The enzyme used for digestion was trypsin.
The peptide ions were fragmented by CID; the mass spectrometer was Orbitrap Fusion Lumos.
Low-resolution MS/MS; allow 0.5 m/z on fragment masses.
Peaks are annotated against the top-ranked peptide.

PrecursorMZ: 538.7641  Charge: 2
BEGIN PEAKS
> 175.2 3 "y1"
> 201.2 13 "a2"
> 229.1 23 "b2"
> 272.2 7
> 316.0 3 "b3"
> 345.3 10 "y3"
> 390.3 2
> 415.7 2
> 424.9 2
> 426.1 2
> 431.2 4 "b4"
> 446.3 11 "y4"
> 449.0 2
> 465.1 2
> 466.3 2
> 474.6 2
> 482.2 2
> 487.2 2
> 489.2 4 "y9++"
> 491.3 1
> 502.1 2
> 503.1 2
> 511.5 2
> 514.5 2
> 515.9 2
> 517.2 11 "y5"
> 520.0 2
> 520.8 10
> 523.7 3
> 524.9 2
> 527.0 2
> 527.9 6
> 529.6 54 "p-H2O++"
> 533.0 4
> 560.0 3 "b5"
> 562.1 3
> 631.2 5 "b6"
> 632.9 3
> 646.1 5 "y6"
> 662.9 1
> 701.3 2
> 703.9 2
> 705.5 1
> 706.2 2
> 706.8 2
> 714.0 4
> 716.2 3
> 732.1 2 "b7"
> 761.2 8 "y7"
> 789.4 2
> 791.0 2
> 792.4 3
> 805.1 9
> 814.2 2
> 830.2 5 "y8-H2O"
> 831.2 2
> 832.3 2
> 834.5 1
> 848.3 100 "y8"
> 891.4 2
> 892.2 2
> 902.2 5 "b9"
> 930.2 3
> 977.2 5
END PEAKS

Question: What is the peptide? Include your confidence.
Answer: VESDEATGLR (99%)